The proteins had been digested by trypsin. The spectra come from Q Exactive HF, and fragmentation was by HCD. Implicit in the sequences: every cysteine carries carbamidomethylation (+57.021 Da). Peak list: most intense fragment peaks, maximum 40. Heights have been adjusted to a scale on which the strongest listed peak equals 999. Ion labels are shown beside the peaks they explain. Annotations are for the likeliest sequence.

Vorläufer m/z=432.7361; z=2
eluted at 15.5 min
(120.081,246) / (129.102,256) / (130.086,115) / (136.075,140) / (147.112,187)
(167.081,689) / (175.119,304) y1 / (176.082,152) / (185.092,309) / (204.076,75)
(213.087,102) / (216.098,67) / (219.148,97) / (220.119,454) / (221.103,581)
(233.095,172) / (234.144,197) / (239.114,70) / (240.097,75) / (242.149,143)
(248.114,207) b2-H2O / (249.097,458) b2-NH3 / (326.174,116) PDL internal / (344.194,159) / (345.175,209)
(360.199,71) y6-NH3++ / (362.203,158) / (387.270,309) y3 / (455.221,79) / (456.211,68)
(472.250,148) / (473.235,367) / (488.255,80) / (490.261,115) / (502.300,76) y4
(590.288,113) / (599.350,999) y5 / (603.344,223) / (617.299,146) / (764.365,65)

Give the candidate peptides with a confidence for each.
* QHPDLVR, 0.98